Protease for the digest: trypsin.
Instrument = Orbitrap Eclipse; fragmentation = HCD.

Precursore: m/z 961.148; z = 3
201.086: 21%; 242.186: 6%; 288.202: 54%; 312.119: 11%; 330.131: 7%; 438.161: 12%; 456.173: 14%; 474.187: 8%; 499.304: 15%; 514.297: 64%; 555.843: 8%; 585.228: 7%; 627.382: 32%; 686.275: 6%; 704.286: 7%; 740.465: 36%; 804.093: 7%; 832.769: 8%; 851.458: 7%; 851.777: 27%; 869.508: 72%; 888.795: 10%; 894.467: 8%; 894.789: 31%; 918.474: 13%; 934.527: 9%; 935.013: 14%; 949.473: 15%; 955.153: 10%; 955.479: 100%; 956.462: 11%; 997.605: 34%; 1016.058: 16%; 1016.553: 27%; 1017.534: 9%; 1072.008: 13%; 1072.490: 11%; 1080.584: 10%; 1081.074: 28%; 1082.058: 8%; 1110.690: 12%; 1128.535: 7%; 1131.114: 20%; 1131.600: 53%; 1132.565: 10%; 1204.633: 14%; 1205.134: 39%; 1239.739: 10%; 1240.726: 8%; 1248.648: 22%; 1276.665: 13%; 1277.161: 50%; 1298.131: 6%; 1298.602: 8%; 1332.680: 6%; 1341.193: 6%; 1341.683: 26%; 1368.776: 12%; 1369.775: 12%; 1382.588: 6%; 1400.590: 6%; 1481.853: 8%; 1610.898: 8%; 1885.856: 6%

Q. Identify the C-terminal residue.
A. Arginine, i.e. R.

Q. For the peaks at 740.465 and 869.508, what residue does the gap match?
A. The distance between the peaks is 129.043, which fits the residue mass of glutamate (E), 129.043.

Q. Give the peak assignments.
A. 288.202 is y2 +IR, 514.297 is y4 +PE, 627.382 is y5 +L, 740.465 is y6 +L, 869.508 is y7 +E, 997.605 is y8 +K, 499.304 is y8++, 1110.690 is y9 +L, 555.843 is y9++, 1239.739 is y10 +E, 1368.776 is y11 +E, 1481.853 is y12 +I, 1610.898 is y13 +E, 934.527 is y15++ +EK, 1016.058 is y16++ +Y, 1080.584 is y17++ +E, 1131.114 is y18++ +T, 1204.633 is y19++ +F, 1276.665 is y21++ +GS, 1341.193 is y22++ +E, 201.086 is b2 +EA, 330.131 is b3 +E, 474.187 is b5 +GS, 1400.590 is b12, 1332.680 is y22-NH3++, 312.119 is b3-H2O, 456.173 is b5-H2O, 704.286 is b7-H2O, 1382.588 is b12-H2O, 955.153 is precursor-H2O+++, 955.479 is precursor-NH3+++, 242.186 is int LK, 1016.553 is y16++ isotope, 1205.134 is y19++ isotope, 1369.775 is y11 isotope

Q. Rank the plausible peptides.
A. EAEGSFTEYEKEIEELKELLPEIR
Probability: 99%
Runners-up: none

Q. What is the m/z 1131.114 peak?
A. The signal at m/z 1131.114 corresponds to y18++, namely the last 18 residues (TEYEKEIEELKELLPEIR), charge 2+.

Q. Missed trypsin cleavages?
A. Total missed: 2 (after K11 and K17).